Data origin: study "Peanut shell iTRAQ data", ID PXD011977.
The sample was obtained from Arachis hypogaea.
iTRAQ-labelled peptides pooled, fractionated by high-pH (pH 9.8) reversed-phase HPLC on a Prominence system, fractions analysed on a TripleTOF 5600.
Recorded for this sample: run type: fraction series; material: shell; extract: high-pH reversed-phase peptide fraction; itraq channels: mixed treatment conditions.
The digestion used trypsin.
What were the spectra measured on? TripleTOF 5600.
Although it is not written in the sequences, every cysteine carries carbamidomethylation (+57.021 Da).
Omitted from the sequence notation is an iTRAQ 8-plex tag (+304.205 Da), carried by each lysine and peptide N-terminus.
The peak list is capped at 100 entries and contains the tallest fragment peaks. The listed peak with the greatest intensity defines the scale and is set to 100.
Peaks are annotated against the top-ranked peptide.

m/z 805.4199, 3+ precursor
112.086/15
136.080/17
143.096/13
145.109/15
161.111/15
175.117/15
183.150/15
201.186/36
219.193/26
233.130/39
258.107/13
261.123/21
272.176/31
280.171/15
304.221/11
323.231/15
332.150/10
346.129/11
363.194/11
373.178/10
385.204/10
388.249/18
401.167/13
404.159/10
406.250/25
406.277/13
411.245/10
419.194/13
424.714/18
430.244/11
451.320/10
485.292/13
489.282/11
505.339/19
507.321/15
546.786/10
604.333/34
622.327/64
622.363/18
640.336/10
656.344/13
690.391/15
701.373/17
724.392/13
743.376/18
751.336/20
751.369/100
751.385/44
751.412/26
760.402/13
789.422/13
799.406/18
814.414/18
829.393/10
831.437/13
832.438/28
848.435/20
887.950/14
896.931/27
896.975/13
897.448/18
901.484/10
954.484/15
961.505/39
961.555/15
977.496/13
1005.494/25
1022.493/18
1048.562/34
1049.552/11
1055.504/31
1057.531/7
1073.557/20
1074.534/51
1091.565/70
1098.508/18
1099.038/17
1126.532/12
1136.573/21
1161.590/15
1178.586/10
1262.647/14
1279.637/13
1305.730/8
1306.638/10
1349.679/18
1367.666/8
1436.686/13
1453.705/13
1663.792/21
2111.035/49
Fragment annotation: imm R-NH3 112.09; y1 175.12; y2 272.18; y3-NH3 411.25; int SPYA 419.19; y4 485.29; b3-H2O 604.33; b3 622.33; y6-NH3 656.34; y7-NH3 743.38; b4 751.39; y7 760.40; p-H2O^3+ 799.41; y8-NH3 814.41; y8 831.44; y16^2+ 832.44; b5 848.44; y17-H2O^2+ 887.95; y17^2+ 896.93; b6 961.51; y9-NH3 977.50; b7 1048.56; y10-H2O 1073.56; y10-NH3 1074.53; y10 1091.57; y11 1178.59; y12 1279.64; y14-NH3 1436.69; y14 1453.71
Peptide candidates:
1. TTDEPLSSTSPYASSTGRPR (99%)
Molecular formula: C94[13C]7H164N29[15N]O38
Calculated monoisotopic mass: 2413.2028 Da
Share of listed intensity explained: 39%
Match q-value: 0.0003
Protein match: H15 domain-containing protein (Ahy_A03g011320, A0A445DQF1)
Protein positions: 262-281
Precursor neutral mass: 2413.238 Da
Stretches of unproven order: T1-D3, P11-Y12, S14-T16, G17-R18